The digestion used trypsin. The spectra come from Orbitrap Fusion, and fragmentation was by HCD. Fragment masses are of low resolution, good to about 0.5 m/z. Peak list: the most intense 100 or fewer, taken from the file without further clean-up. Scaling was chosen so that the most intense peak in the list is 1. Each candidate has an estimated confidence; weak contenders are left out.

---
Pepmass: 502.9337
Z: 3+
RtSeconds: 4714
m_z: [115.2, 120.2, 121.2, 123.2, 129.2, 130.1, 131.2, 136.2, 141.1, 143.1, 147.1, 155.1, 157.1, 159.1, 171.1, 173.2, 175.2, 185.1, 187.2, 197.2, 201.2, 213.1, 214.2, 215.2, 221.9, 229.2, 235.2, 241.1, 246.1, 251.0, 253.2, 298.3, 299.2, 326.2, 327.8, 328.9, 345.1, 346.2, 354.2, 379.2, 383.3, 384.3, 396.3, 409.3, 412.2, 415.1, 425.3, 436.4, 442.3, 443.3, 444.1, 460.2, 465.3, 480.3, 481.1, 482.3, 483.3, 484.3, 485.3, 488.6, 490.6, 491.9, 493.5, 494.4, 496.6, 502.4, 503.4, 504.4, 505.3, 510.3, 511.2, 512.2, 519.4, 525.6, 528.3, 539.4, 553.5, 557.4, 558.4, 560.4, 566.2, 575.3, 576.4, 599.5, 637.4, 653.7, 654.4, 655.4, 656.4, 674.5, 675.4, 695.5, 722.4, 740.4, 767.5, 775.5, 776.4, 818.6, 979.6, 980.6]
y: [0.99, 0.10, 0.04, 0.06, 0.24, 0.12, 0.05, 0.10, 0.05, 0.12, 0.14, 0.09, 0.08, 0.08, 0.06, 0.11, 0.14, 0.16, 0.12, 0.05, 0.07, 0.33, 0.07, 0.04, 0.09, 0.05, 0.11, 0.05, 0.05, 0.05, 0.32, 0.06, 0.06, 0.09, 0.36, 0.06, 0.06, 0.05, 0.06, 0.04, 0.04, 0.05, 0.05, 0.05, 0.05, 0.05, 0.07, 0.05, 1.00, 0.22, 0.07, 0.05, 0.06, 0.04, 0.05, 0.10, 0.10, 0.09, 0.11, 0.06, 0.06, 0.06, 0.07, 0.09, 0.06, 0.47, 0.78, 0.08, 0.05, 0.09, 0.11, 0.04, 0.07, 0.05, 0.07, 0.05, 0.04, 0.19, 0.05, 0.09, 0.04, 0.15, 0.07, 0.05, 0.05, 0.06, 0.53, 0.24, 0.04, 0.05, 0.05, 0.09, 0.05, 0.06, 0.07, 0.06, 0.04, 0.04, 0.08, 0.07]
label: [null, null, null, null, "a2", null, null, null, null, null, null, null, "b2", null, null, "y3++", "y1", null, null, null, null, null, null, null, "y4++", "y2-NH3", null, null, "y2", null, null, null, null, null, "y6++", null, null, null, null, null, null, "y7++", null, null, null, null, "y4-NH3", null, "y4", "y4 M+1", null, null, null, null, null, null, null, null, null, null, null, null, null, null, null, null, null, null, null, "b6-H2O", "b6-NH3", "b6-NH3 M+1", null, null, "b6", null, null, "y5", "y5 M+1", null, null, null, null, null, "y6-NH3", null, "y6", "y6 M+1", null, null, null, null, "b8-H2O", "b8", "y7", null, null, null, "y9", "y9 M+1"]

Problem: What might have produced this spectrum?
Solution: GVGNSIPDIPDPVAR [99%]

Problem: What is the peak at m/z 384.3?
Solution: m/z 384.3, ion y7++, the last 7 residues (IPDPVAR), charge 2+.

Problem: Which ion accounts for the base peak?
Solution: The m/z 442.3 peak is y4, meaning the last 4 residues (PVAR), charge 1+.

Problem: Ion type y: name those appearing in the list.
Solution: y1, y2, y3, y4, y5, y6, y7 and y9.